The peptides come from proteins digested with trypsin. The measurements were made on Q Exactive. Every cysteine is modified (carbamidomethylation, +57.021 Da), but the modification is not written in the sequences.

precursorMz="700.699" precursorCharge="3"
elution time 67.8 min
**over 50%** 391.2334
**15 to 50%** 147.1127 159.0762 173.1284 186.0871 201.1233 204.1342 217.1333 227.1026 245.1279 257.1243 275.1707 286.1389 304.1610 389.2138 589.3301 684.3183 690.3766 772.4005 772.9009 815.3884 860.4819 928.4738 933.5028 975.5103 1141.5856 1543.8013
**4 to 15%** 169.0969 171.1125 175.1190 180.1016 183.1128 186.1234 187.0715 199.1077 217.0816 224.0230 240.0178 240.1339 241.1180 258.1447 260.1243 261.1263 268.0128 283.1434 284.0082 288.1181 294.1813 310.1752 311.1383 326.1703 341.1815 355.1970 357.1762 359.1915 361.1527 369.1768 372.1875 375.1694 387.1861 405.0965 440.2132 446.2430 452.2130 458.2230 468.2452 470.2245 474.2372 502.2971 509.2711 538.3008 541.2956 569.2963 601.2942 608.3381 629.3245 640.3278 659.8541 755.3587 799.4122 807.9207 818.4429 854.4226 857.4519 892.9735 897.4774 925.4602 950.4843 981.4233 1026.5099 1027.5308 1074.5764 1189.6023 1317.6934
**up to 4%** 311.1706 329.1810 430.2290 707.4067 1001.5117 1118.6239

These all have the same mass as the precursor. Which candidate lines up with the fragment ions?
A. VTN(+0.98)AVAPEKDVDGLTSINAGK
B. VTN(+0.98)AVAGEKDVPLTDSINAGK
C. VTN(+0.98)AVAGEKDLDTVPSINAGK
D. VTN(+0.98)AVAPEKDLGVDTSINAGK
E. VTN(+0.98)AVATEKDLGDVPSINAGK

A (VTN(+0.98)AVAPEKDVDGLTSINAGK). Count of matched b and y ions: 21 for A, 14 for B, 15 for C, 19 for D and 14 for E.

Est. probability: 99%
Interpreted peaks:
147.1127 y1
173.1284 a2
183.1128 b2-H2O
186.1234 y2-H2O
201.1233 b2
204.1342 y2
258.1447 y3-NH3
275.1707 y3
286.1389 int(N(+0.98)AV)
288.1181 int(TN(+0.98)A)
355.1970 int(PEK)
357.1762 int(N(+0.98)AVA)
359.1915 a4
369.1768 b4-H2O
372.1875 y4-NH3
387.1861 b4
389.2138 y4
458.2230 int(KDVD)
468.2452 b5-H2O
470.2245 int(PEKD)
502.2971 y5
569.2963 int(PEKDV)
589.3301 y6
684.3183 int(PEKDVD)
690.3766 y7
772.4005 y15^2
772.9009 y15^2 isotope
799.4122 y16-NH3^2
807.9207 y16^2
857.4519 y17^2
860.4819 y9
892.9735 y18^2
950.4843 y19^2
975.5103 y10
1026.5099 b10
1074.5764 y11
1189.6023 y12
1317.6934 y13
1543.8013 y15